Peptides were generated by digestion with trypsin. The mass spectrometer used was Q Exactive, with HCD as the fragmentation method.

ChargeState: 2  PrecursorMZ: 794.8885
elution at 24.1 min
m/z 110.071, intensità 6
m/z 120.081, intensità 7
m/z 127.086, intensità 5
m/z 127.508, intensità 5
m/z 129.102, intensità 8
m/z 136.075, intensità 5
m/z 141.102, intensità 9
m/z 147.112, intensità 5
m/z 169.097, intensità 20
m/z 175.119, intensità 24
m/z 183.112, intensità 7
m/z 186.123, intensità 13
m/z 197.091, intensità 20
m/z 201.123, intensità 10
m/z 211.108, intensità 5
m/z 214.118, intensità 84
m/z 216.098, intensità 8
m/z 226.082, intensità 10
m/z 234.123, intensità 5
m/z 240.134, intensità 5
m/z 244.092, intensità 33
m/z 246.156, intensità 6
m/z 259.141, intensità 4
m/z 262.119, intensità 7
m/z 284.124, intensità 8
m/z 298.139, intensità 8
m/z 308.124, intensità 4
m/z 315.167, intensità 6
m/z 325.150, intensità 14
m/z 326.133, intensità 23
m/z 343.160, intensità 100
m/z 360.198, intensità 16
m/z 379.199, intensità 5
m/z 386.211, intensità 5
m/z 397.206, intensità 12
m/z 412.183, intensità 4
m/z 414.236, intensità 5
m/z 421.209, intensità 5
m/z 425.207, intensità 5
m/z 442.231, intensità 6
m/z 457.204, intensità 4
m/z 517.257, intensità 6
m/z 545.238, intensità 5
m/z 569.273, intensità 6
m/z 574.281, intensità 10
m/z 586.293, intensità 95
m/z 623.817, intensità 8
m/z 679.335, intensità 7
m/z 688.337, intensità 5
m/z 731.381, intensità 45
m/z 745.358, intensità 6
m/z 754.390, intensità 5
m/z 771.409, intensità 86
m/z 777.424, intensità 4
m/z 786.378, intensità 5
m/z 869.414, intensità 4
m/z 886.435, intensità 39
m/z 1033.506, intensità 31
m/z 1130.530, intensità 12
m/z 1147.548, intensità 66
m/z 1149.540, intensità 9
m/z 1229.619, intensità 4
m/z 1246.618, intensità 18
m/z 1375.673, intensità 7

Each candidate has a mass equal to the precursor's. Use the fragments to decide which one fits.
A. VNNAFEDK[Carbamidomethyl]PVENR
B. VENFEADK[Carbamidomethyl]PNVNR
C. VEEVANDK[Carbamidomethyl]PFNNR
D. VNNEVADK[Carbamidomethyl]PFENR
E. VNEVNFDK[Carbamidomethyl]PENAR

Answer: E

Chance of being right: 0.90
Annotation: 175.119: y1 +R; 246.156: y2 +A; 360.198: y3 +N; 586.293: y5 +PE; 771.409: y6 +K[Carbamidomethyl]; 386.211: y6++; 886.435: y7 +D; 1033.506: y8 +F; 517.257: y8++; 1147.548: y9 +N; 574.281: y9++; 1246.618: y10 +V; 623.817: y10++; 1375.673: y11 +E; 688.337: y11++; 745.358: y12++ +N; 214.118: b2 +VN; 343.160: b3 +E; 442.231: b4 +V; 569.273: y5-NH3; 754.390: y6-NH3; 869.414: y7-NH3; 1130.530: y9-NH3; 679.335: y11-H2O++; 197.091: b2-NH3; 325.150: b3-H2O; 326.133: b3-NH3; 425.207: b4-NH3; 186.123: a2; 315.167: a3; 414.236: a4; 786.378: parent-NH3++; 216.098: internal NE-CO; 226.082: internal NE-H2O; 234.123: internal NF-CO; 244.092: internal NE; 262.119: internal NF; 412.183: internal PENA; 457.204: internal NEVN; 120.081: immonium F